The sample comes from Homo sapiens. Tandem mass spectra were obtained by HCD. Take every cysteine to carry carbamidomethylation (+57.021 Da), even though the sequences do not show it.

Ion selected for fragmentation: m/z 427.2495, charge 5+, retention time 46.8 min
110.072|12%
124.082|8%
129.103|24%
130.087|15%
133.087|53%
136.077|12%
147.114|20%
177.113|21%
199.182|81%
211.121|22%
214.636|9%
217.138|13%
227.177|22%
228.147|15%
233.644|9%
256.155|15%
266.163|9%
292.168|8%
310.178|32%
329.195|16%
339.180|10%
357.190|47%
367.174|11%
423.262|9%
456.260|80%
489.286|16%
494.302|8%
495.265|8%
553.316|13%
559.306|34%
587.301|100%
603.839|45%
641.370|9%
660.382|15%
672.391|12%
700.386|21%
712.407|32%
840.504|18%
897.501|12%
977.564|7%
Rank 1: AREVMILITGAHKAFALYK
Match confidence: 0.99
PTMs: none
Elemental formula: C99H162N26O24S
Calculated mass: 2131.1976 Da
Precursor error: +6.3 ppm
Intensity explained: 85%
Bonds covered: 16 of 18
Precursor neutral mass: 2131.211 Da
What each peak is: 110.072 -> immonium H; 129.103 -> y1-H2O; 130.087 -> y1-NH3; 136.077 -> immonium Y; 147.114 -> y1; 199.182 -> int. IL-CO; 211.121 -> b2-NH3; 227.177 -> int. IL; 228.147 -> b2; 266.163 -> int. HK; 292.168 -> y2-H2O; 310.178 -> y2; 329.195 -> a3; 339.180 -> b3-H2O; 357.190 -> b3; 367.174 -> int. TGAH; 423.262 -> y3; 456.260 -> b4; 489.286 -> y8(2+); 494.302 -> y4; 495.265 -> int. FALY; 553.316 -> y10(2+); 559.306 -> a5; 587.301 -> b5; 603.839 -> y11(2+); 641.370 -> y5; 660.382 -> y12(2+); 672.391 -> a6; 700.386 -> b6; 712.407 -> y6; 840.504 -> y7; 977.564 -> y8